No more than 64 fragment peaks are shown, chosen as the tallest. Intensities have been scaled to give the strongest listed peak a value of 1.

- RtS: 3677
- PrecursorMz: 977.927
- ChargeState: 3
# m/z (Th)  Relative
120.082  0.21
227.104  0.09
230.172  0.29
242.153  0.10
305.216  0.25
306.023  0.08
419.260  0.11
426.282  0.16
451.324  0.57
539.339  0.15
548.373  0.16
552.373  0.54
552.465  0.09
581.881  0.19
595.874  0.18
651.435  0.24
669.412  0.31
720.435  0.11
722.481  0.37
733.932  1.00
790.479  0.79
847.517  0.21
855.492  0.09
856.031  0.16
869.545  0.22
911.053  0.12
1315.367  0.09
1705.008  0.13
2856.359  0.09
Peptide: [TMTpro]-NK[TMTpro]PEIFELIQEIFAVTK[TMTpro]
Match probability: 0.90
Modifications: a TMTpro tag on the N-terminus, a TMTpro tag on K2 and a TMTpro tag on K17 | Chemical formula: C119[13C]21H226N24[15N]6O36 | Theoretical neutral mass: 2930.7303 Da | Intensity explained: 76% | Source protein: Protein unc-13 homolog A (Unc13a, Q4KUS2) | Residues whose order the peaks leave open: P3-E4, I9-Q10, E11-I12
Explained peaks: 120.082 [Imm-F] | 227.104 [internal PE] | 242.153 [internal IQ] | 305.216 [cleaved tag] | 419.260 [b1] | 426.282 [b2(2+)] | 451.324 [y1] | 539.339 [b4(2+)] | 552.373 [y2] | 595.874 [b5(2+)] | 651.435 [y3] | 669.412 [b6(2+)] | 722.481 [y4] | 733.932 [b7(2+)] | 790.479 [b8(2+)] | 869.545 [y5] | 911.053 [b10(2+)]

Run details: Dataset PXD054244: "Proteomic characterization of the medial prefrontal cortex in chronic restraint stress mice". The sample originates from Mus musculus. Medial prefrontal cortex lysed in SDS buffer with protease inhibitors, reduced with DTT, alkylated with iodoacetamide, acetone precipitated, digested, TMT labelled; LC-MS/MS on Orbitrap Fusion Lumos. Sample conditions: material: medial prefrontal cortex. For digestion, trypsin was used. The instrument in this experiment was Orbitrap Fusion Lumos.